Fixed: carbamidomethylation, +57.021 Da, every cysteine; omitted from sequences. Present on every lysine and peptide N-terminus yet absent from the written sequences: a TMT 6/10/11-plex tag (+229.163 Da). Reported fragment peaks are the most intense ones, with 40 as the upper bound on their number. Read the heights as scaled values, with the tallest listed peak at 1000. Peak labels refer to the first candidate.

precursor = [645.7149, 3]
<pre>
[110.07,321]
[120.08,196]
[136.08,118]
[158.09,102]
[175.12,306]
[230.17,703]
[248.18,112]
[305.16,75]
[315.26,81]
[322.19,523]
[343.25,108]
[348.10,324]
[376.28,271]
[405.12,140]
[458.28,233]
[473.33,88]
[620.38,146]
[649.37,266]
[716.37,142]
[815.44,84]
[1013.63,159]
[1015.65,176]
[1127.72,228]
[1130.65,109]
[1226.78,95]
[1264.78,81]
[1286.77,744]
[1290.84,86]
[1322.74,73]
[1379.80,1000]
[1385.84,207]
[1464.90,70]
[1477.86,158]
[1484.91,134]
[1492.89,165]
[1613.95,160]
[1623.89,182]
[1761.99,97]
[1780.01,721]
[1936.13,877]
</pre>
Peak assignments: y1 +R = 175.12 | y2 +F = 322.19 | y5 +VVE = 649.37 | y11 = 1477.86 | b1 +L = 343.25 | b2 +D = 458.28 | b5 +SLK = 1015.65 | b8 +VGD = 1286.77 | b9 +V = 1385.84 | b10 +V = 1484.91 | b11 +E = 1613.95 | y1-NH3 = 158.09 | y2-NH3 = 305.16 | a1 = 315.26 | imm F = 120.08 | whole tag = 230.17
Proposed sequence: LDSLKVGDVVEFR (very strong, 99%)
Calculated monoisotopic mass: 1934.1243 Da
Error: -0.7 ppm
Intensity explained: 42%
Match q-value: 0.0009
Peptide ends: one end was not made by the enzyme
Order not fixed by the main ion series: S3-K5, V6-D8

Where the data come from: Species: Homo sapiens. Sample conditions: material: esophageal biopsy; multiplexed: Barrett's esophagus, paired adjacent normal and non-Barrett's control biopsies. The sample was digested using trypsin. For these measurements the instrument was Q Exactive HF-X. Fragment peaks have been charge-reduced to 1+ wherever their charge could be determined.